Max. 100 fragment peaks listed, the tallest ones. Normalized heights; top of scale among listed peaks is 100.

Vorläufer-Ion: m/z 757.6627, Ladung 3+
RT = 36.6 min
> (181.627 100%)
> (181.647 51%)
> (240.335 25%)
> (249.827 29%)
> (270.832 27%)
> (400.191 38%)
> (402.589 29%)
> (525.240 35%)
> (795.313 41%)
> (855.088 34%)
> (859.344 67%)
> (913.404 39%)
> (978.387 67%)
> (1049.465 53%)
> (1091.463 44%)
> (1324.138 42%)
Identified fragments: {"1049.465": "y8", "525.240": "y8^2", "400.191": "b4", "978.387": "b9", "1091.463": "b10 +L", "795.313": "b14^2", "859.344": "b15^2 +Q"}
Proposed peptide: RGADYNADDLMHDDQPFYK, high
PTMs: none
Elemental formula: C98H139N27O34S
Backbone bonds with an ion: 6 of 18
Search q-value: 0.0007
Neutral mass: 2269.966 Da

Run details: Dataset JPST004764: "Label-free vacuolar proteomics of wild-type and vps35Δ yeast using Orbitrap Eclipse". Material from Saccharomyces cerevisiae was analysed. Sample details: strain: BY4741; material: isolated vacuoles; genotype: vps35 deletion; time: stationary phase. The enzyme used for digestion was trypsin. Instrument: Orbitrap Eclipse (fragmentation by HCD).